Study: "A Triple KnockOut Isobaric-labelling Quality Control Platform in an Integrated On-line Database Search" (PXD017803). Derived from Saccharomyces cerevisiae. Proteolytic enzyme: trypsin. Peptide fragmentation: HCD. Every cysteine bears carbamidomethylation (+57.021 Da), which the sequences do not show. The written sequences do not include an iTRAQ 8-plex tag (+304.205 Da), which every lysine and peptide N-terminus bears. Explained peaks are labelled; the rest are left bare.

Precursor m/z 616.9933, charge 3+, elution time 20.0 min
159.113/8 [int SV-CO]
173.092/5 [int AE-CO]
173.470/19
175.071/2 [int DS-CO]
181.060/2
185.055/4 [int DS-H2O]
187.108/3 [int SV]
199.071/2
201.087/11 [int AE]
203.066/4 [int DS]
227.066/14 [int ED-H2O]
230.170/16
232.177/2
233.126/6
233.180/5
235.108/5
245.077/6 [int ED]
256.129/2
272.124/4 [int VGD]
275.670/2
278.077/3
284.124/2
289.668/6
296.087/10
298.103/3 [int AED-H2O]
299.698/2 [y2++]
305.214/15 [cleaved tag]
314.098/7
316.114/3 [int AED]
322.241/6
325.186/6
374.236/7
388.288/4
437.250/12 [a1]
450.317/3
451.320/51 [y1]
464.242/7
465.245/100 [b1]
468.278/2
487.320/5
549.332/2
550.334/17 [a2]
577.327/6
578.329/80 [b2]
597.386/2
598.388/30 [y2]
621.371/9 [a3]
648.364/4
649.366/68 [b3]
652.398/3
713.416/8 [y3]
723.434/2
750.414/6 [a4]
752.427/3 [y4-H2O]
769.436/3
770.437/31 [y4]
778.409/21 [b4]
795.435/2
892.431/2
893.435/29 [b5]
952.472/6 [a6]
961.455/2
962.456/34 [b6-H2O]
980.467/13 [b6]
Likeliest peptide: CLAEDSVGDFK
Chance of being right: 99%
Next best: none
Chemical formula: C66[13C]14H129N19[15N]2O26S; Theoretical neutral mass: 1847.9549 Da; Explained intensity: 80%; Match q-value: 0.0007; Protein's organism: Saccharomyces cerevisiae; Measured neutral mass: 1847.958 Da; Residues the ladder does not order: none